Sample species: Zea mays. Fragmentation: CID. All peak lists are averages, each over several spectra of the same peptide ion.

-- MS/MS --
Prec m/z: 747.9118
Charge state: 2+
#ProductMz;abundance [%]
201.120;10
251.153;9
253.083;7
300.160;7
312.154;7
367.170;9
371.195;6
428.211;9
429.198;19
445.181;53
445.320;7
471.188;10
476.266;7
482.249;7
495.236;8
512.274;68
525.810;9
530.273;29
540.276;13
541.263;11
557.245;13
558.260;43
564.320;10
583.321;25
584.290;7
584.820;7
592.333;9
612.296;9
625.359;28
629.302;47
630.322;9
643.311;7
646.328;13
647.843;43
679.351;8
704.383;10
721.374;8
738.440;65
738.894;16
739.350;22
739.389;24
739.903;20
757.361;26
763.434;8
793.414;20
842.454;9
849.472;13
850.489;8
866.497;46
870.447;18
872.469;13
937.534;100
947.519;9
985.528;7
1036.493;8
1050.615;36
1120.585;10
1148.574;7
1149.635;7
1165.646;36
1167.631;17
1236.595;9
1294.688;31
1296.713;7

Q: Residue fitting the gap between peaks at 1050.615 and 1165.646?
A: The gap is 115.031, which matches aspartate (D), residue mass 115.027.

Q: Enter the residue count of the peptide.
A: Peptide length = 13 residues.

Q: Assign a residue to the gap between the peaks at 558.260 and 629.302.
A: Observed 71.042, residue mass 71.037, matched to alanine (A).

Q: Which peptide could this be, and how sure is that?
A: SIEDLAQLIHDLK
ID confidence: confident, 99%

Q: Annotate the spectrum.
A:
201.120 → b(2)
312.154 → b(3)-18
428.211 → internal-DLAQ
429.198 → internal-EDLA
445.181 → b(4)
512.274 → y(4)
525.810 → y(9)^2
530.273 → a(5)
558.260 → b(5)
583.321 → y(10)^2
625.359 → y(5)
629.302 → b(6)
647.843 → y(11)^2
704.383 → y(12)^2
738.440 → y(6)
738.894 → precursor-18^2
739.350 → b(7)-18
739.389 → precursor-17^2
739.903 → precursor-17^2 isotope
757.361 → b(7)
842.454 → a(8)
849.472 → y(7)-17
850.489 → y(7)-17 isotope
866.497 → y(7)
870.447 → b(8)
937.534 → y(8)
1050.615 → y(9)
1120.585 → b(10)
1165.646 → y(10)
1294.688 → y(11)

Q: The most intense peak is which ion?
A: The ion observed at m/z 937.534 is y(8). It represents the last 8 residues (AQLIHDLK), charge 1+.

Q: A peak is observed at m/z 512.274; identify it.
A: The ion y(4) accounts for m/z 512.274: the last 4 residues (HDLK), charge 1+.